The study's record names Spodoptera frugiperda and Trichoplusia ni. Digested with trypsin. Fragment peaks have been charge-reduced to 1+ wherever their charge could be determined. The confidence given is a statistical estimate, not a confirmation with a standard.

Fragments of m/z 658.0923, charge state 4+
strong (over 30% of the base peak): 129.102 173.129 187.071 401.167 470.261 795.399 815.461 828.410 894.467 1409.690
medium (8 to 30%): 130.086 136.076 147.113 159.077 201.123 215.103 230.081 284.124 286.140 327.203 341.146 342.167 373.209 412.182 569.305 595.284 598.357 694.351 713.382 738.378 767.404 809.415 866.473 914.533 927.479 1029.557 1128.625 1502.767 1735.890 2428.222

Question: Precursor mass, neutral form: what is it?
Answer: 2628.340 Da; that is (m/z − 1.00728) times 4.

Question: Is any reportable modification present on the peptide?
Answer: None to report.

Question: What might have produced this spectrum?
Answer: TVPRDPEVPTKPADGAAVDDKPPEK (99%)

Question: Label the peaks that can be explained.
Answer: a2 173.13; y4 470.26; y1-H2O 129.10; b8 894.47; y7 828.41; b7 795.40; int(AD) 187.07; int(AVDD) 401.17; y14 1409.69; int(PRDPEV) 694.35; y5 598.36; b2 201.12; y8 927.48; int(PRDPE) 595.28; y1 147.11; y6 713.38; int(AVD) 286.14; b5 569.31; int(AD-CO) 159.08; int(PTK) 327.20; y17 1735.89; y1-NH3 130.09; int(PADG) 341.15; int(PAD) 284.12; int(VD) 215.10; y3 373.21; a8 866.47; a7 767.40; int(PADGA) 412.18